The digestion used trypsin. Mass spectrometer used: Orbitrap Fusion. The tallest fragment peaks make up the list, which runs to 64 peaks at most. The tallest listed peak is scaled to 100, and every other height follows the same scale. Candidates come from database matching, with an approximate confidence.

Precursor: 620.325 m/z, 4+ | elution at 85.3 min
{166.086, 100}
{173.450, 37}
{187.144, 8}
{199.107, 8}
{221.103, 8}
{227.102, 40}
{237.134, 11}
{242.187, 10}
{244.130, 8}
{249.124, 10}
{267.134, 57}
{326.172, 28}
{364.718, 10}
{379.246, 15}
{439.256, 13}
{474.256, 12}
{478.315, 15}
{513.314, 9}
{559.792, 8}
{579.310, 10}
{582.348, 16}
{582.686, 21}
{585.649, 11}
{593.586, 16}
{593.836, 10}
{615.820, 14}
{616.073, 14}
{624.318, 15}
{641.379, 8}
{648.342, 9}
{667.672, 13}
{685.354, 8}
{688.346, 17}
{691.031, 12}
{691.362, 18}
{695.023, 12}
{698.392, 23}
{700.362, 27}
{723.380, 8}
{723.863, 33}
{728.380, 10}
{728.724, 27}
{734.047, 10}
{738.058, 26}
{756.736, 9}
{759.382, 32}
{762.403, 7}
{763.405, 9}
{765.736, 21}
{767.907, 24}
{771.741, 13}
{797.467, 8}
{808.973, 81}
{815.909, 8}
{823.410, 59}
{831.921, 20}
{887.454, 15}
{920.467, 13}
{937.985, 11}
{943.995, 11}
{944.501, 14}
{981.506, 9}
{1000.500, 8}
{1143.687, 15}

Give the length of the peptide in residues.
22 amino acid residues.

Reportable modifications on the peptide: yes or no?
The answer is no.

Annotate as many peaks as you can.
166.086,y1 +F
267.134,y2 +T
667.672,y18 3+
242.187,b2 +KL
379.246,b3 +H
478.315,b4 +V
641.379,b5 +Y
981.506,b9
559.792,b10 2+ +H
624.318,b11 2+ +E
688.346,b12 2+ +Q
723.863,b13 2+ +A
759.382,b14 2+ +A
823.410,b15 2+ +Q
887.454,b16 2+ +K
1000.500,b18 2+ +PE
700.362,b19 3+ +V
738.058,b20 3+ +L
771.741,b21 3+ +T
249.124,y2-H2O
944.501,y8-NH3
615.820,p-H2O 4+
616.073,p-NH3 4+
199.107,int PE-CO
227.102,int PE
237.134,int HV
326.172,int PEV
439.256,int PEVL

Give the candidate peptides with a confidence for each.
1. KLHVYAGPDHEQAAQKPEVLTF (0.99)

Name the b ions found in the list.
b2, b3, b4, b5, b9, b10, b11, b12, b13, b14, b15, b16, b18, b19, b20 and b21.